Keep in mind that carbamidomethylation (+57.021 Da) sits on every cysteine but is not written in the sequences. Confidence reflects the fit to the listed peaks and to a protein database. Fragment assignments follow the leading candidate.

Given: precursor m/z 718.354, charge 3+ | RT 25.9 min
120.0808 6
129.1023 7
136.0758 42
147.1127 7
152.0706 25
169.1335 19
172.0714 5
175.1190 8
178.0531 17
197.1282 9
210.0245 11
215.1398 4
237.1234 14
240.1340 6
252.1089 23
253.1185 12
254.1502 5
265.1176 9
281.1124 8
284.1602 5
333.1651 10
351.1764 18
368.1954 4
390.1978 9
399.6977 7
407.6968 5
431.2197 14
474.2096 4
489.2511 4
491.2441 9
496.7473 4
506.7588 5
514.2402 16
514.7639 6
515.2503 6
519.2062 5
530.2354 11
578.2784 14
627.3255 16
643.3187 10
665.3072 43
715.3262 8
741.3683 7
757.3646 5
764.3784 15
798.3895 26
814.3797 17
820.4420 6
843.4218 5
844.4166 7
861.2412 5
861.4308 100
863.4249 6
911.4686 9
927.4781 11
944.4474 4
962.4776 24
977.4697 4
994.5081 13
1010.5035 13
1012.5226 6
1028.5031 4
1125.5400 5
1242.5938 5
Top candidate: unassigned

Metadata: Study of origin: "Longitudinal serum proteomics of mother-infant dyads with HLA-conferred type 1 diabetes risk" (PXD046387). Taxonomy: Homo sapiens. enzyme=trypsin. The fragmentation method was HCD, and the measurements were made on Q Exactive HF.